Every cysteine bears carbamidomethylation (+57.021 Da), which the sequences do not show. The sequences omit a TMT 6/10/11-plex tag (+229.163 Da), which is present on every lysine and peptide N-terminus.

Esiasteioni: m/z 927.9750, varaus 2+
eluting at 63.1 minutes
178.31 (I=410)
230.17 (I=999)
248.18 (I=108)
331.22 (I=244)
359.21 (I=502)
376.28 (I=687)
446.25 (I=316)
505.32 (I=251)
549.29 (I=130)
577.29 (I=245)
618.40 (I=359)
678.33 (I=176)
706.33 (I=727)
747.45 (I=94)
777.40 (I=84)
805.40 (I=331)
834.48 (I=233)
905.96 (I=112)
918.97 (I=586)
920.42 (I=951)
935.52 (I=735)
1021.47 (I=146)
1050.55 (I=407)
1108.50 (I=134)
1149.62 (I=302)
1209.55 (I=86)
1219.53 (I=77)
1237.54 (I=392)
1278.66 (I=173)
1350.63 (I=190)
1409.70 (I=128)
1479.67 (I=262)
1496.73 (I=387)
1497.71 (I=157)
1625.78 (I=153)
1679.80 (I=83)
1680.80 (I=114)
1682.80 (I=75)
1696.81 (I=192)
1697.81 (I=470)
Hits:
  ESMEVDTSELEK [confident, 99%]
PTMs: only the fixed ones
Molecular formula: C72[13C]8H133N15[15N]2O30S
Theoretical neutral mass: 1853.9334 Da
Error: +1.1 ppm
Neutral mass: 1853.935 Da
Peak annotations: 376.28 is y1; 505.32 is y2; 618.40 is y3; 747.45 is y4; 834.48 is y5; 935.52 is y6; 1050.55 is y7; 1149.62 is y8; 1278.66 is y9; 1409.70 is y10; 1496.73 is y11; 359.21 is b1; 446.25 is b2; 577.29 is b3; 706.33 is b4; 805.40 is b5; 920.42 is b6; 1021.47 is b7; 1108.50 is b8; 1237.54 is b9; 1350.63 is b10; 1479.67 is b11; 1219.53 is b9-H2O; 331.22 is a1; 549.29 is a3; 678.33 is a4; 777.40 is a5; 1209.55 is a9; 918.97 is precursor-H2O++; 230.17 is tag ion

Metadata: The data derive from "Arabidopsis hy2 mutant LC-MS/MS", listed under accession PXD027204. Species of origin: Arabidopsis thaliana. Recorded for this sample: strain: Col-4; material: seedlings; genotype: wild type; medium: half-strength Murashige and Skoog, 1% sucrose, agar; fraction: 5. Protease for the digest: trypsin. Acquisition details: instrument Orbitrap Fusion Lumos, fragmentation HCD.